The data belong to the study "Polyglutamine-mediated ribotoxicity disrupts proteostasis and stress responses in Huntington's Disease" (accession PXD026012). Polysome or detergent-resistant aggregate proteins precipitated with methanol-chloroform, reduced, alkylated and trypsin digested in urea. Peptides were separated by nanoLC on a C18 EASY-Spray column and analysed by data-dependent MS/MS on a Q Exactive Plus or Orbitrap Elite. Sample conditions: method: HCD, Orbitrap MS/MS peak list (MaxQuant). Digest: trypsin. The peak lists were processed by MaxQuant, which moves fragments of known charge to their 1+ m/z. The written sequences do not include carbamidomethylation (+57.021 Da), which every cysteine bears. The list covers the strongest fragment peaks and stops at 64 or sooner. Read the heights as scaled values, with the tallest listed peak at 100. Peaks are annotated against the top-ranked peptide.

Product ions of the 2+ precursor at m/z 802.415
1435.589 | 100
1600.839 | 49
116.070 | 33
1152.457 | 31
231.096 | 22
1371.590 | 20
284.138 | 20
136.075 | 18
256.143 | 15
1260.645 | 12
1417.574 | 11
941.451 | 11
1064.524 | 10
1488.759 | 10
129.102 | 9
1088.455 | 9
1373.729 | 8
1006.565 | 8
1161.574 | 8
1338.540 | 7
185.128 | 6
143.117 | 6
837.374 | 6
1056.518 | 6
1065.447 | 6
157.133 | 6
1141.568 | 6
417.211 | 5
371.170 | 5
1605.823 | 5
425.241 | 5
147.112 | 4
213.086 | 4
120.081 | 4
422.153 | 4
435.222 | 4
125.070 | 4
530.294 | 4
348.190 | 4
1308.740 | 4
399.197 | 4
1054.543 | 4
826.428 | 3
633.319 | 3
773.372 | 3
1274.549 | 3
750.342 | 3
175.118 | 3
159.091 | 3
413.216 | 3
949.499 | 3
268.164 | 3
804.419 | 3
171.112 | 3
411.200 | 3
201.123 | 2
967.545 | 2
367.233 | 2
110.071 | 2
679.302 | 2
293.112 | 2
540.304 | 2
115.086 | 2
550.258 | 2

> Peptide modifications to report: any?
None to report.

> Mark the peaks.
y1 at 116.070 | immonium Y at 136.075 | a2 at 157.133 | b2 at 185.128 | y2-H2O at 213.086 | y2 at 231.096 | b3 at 348.190 | b4-H2O at 417.211 | y4-H2O at 425.241 | b4 at 435.222 | b5-H2O at 530.294 | y5 at 540.304 | b9 at 949.499 | y10 at 1056.518 | b10 at 1064.524 | b11 at 1161.574 | b12 at 1260.645 | b13 at 1373.729 | b14 at 1488.759

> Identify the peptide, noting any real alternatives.
ALYSLGSKEDPVLDP
Conf.: secure, 99%

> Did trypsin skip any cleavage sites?
missed=1; after K8.

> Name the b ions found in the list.
b2, b3, b4, b9, b10, b11, b12, b13 and b14.

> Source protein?
ADP-ribosylhydrolase ARH1 (Adprh, P54923, Mus musculus), residues 348 to 362.